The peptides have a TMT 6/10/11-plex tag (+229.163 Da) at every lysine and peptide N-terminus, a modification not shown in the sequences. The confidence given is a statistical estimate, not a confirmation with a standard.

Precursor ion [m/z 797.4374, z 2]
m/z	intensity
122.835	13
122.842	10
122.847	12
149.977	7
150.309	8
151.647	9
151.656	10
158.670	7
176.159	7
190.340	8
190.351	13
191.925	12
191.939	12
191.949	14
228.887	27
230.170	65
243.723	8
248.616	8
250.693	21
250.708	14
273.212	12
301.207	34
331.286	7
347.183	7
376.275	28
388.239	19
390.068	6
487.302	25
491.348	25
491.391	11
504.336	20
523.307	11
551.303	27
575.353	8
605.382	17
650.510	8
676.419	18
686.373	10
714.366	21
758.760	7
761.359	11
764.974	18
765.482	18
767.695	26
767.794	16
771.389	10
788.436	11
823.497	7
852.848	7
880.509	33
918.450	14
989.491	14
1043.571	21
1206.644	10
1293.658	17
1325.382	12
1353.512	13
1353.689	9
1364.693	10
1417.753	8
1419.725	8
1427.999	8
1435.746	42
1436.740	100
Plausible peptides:
#1 ASYYGFATQK (confidence 99%)
Modified residues: only the fixed ones
Cleavages seen: 9 of 9
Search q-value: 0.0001
Residues whose order the peaks leave open: none
Ion assignments:
whole tag: 230.170
a1: 273.212
b1: 301.207
y1: 376.275
b2: 388.239
y2: 504.336
a3: 523.307
b3: 551.303
y3: 605.382
y4: 676.419
a4: 686.373
b4: 714.366
b5: 771.389
parent-H2O²⁺: 788.436
y6: 880.509
b6: 918.450
b7: 989.491
y7: 1043.571
y8: 1206.644
y9: 1293.658

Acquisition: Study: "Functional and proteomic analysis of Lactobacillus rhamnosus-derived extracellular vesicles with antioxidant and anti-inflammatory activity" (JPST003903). Organism(s): Lacticaseibacillus rhamnosus. Sample details: strain: BS-Pro-8 (KCTC 15876BP); material: bacterial vesicles (extracellular vesicles and cell-derived vesicles, pooled); method: TMT 6-plex, nano-LC C18, Orbitrap Exploris 480; tmt channels: extracellular vesicles and cell-derived vesicles. Protein cleavage by trypsin. The data were collected using HCD fragmentation.